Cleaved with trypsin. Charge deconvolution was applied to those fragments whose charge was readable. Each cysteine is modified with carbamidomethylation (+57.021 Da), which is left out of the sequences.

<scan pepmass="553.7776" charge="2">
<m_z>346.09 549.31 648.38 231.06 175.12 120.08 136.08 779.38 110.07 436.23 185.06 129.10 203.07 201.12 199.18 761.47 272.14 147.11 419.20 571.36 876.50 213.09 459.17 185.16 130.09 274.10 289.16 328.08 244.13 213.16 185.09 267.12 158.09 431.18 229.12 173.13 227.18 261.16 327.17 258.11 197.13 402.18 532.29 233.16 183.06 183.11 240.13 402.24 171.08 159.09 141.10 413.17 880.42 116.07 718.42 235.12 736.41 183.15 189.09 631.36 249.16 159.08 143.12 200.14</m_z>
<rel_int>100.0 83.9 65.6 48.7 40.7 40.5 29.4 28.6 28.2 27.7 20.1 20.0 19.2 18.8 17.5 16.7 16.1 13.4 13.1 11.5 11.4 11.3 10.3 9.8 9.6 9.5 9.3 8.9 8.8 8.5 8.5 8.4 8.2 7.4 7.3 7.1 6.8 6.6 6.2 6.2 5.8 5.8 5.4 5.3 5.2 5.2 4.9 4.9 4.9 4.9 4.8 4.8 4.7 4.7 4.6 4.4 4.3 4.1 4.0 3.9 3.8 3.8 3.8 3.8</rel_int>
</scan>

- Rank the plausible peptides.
  - DDDLVIFNR: 99%

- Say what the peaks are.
  * 120.08 = immonium F
* 158.09 = y1-NH3
* 175.12 = y1
* 185.16 = int(LV-CO)
* 201.12 = int(DL-CO)
* 203.07 = a2
* 213.16 = int(LV)
* 229.12 = int(DL)
* 231.06 = b2
* 233.16 = int(IF-CO)
* 261.16 = int(IF)
* 272.14 = y2-NH3
* 289.16 = y2
* 328.08 = b3-H2O
* 346.09 = b3
* 419.20 = y3-NH3
* 431.18 = a4
* 436.23 = y3
* 459.17 = b4
* 532.29 = y4-NH3
* 549.31 = y4
* 631.36 = y5-NH3
* 648.38 = y5
* 761.47 = y6
* 876.50 = y7

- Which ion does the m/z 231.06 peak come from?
  m/z 231.06: b2, the first 2 residues (DD), charge 1+.

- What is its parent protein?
  DNA-directed RNA polymerase subunit (LOC118270285, A0A2H1W8D6, Spodoptera frugiperda), residues 442 to 450; it is shared, with other genes numbering 1.

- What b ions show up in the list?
  b2, b3 and b4.